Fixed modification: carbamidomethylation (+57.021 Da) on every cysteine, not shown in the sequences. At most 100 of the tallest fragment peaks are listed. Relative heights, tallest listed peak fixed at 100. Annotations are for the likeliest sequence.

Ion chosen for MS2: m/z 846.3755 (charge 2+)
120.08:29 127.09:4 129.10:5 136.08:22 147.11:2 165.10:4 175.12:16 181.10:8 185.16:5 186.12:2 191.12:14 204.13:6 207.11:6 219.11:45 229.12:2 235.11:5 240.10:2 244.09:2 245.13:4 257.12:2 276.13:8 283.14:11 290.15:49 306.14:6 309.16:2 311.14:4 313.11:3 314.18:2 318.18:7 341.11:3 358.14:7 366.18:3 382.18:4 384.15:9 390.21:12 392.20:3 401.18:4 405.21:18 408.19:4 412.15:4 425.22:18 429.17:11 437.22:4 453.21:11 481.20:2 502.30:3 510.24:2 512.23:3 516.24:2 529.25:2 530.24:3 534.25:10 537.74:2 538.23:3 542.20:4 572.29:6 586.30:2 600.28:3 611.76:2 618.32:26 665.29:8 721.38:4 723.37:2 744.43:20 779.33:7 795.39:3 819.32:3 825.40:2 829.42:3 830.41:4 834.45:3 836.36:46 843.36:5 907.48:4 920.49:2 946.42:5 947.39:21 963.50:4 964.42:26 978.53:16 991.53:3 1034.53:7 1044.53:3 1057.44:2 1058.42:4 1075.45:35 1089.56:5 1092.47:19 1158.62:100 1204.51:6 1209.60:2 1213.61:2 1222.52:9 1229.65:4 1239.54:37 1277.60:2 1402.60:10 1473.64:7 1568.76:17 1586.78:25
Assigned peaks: 147.11 is y(1), 204.13 is y(2), 318.18 is y(3), 405.21 is y(4), 534.25 is y(5), 665.29 is y(6), 779.33 is y(7), 836.36 is y(8), 964.42 is y(9), 1092.47 is y(10), 1239.54 is y(11), 1402.60 is y(12), 1473.64 is y(13), 219.11 is b(2), 290.15 is b(3), 453.21 is b(4), 600.28 is b(5), 129.10 is y(1)-H2O, 186.12 is y(2)-H2O, 516.24 is y(5)-H2O, 819.32 is y(8)-NH3, 947.39 is y(9)-NH3, 1075.45 is y(10)-NH3, 537.74 is y(10)-H2O^2+, 538.23 is y(10)-NH3^2+, 1222.52 is y(11)-NH3, 611.76 is y(11)-NH3^2+, 191.12 is a(2), 425.22 is a(4), 207.11 is int. AY-CO, 235.11 is int. AY, 257.12 is int. QQ, 276.13 is int. FQ, 283.14 is int. YF-CO, 306.14 is int. AAY, 311.14 is int. YF, 382.18 is int. AYF, 510.24 is int. AYFQ, 120.08 is immonium F, 136.08 is immonium Y
Top candidate: FAAYFQQGNMESNGK
Estimated confidence: secure
PTMs: none
Monoisotopic mass: 1690.7410 Da
Explained intensity: 55%
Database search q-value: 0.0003
Taxon: Enterobacter cloacae
Order not fixed by the main ion series: F1-A2

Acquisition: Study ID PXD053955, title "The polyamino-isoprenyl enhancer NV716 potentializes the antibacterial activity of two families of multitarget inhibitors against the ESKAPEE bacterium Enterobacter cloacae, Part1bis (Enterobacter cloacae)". The material is from Enterobacter cloacae. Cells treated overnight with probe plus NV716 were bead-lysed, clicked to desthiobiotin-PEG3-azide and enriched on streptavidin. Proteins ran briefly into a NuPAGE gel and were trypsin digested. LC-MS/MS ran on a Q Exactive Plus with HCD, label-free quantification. Enzyme: trypsin. Mass spectrometer used: Q Exactive Plus. Processing: isotope clusters collapsed and converted to charge 1; other peaks left as measured.